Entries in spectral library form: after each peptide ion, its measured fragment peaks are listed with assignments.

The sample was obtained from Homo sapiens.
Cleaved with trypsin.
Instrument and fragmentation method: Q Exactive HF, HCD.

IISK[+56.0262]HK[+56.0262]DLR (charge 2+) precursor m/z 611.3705
add_peak(86.097, 67) <L/I immonium>
add_peak(110.072, 6) <H immonium>
add_peak(110.614, 3)
add_peak(112.076, 3)
add_peak(126.092, 3)
add_peak(129.103, 9)
add_peak(140.071, 4)
add_peak(140.107, 35)
add_peak(147.113, 2)
add_peak(152.849, 2)
add_peak(154.087, 2)
add_peak(157.134, 2)
add_peak(158.092, 2) <y1-NH3>
add_peak(175.119, 24) <y1>
add_peak(199.181, 69) <a2>
add_peak(201.124, 3) <IS internal>
add_peak(211.145, 2)
add_peak(217.371, 2)
add_peak(227.176, 20) <b2>
add_peak(244.165, 3) <SK[+56.0262]-CO internal>
add_peak(254.149, 5) <SK[+56.0262]-H2O internal>
add_peak(271.178, 3) <y2-NH3>
add_peak(272.160, 6) <SK[+56.0262] internal>
add_peak(288.203, 100) <y2>
add_peak(314.208, 3) <b3>
add_peak(322.188, 3) <K[+56.0262]H internal>
add_peak(353.219, 2)
add_peak(355.071, 5)
add_peak(356.072, 7)
add_peak(362.709, 10) <y5^2>
add_peak(367.235, 3)
add_peak(368.230, 16)
add_peak(385.257, 5)
add_peak(391.208, 2) <SK[+56.0262]H-H2O internal>
add_peak(403.232, 9) <y3>
add_peak(409.222, 3) <SK[+56.0262]H internal>
add_peak(437.215, 8) <HK[+56.0262]D internal>
add_peak(442.783, 2)
add_peak(454.770, 9) <y6^2>
add_peak(480.319, 3) <b4-H2O>
add_peak(489.281, 4) <y7-H2O^2>
add_peak(498.286, 52) <y7^2>
add_peak(522.308, 3) <ISK[+56.0262]H internal>
add_peak(545.825, 3) <y8-H2O^2>
add_peak(554.829, 26) <y8^2>
add_peak(587.352, 22) <y4>
add_peak(602.365, 3) <precursor-H2O^2>
add_peak(602.862, 4) <precursor-NH3^2>
add_peak(607.393, 5) <a5>
add_peak(621.336, 3) <K[+56.0262]HK[+56.0262]D internal>
add_peak(635.393, 5) <b5>
add_peak(707.390, 2) <y5-NH3>
add_peak(708.370, 15)
add_peak(724.412, 50) <y5>
add_peak(819.507, 3) <b6>
add_peak(821.449, 7)
add_peak(884.548, 2)
add_peak(908.535, 13) <y6>
add_peak(934.539, 26) <b7>
add_peak(936.530, 3)
add_peak(977.557, 3) <y7-H2O>
add_peak(978.536, 3) <y7-NH3>
add_peak(995.566, 93) <y7>
add_peak(1108.645, 7) <y8>
How sure: good, 90%

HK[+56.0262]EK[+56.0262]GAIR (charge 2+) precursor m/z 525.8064
add_peak(84.082, 56)
add_peak(86.097, 11) <L/I immonium>
add_peak(104.053, 10)
add_peak(110.072, 100) <H immonium>
add_peak(126.092, 5)
add_peak(129.103, 16)
add_peak(130.087, 5)
add_peak(136.076, 7)
add_peak(138.066, 4)
add_peak(140.107, 87)
add_peak(147.113, 9)
add_peak(155.093, 23)
add_peak(157.134, 10)
add_peak(169.097, 4)
add_peak(175.119, 40) <y1>
add_peak(212.103, 4)
add_peak(226.155, 5)
add_peak(244.166, 11)
add_peak(254.150, 4)
add_peak(272.160, 8)
add_peak(279.182, 5)
add_peak(283.145, 3)
add_peak(303.237, 5)
add_peak(312.179, 4)
add_peak(322.188, 35) <b2>
add_peak(325.188, 6)
add_peak(343.199, 6)
add_peak(369.707, 7)
add_peak(403.729, 4)
add_peak(409.231, 17)
add_peak(416.262, 9) <y4>
add_peak(433.220, 9) <b3-H2O>
add_peak(452.237, 4)
add_peak(457.279, 10) <y7^2>
add_peak(460.754, 4)
add_peak(467.757, 15)
add_peak(472.750, 4)
add_peak(497.244, 4)
add_peak(507.759, 10)
add_peak(516.274, 4)
add_peak(516.800, 15) <precursor-H2O^2>
add_peak(532.323, 5)
add_peak(567.844, 6)
add_peak(593.354, 8)
add_peak(600.383, 18) <y5>
add_peak(607.859, 4)
add_peak(616.368, 56)
add_peak(651.889, 20)
add_peak(681.364, 6)
add_peak(692.370, 4) <b5>
add_peak(695.402, 16)
add_peak(698.389, 5)
add_peak(711.418, 4) <y6-H2O>
add_peak(729.426, 68) <y6>
add_peak(731.419, 4)
add_peak(738.408, 5)
add_peak(763.408, 9) <b6>
add_peak(777.477, 6)
add_peak(806.453, 6)
add_peak(837.462, 7)
add_peak(841.331, 4)
add_peak(876.491, 5) <b7>
add_peak(913.548, 56) <y7>
add_peak(920.502, 4)
How sure: good, 90%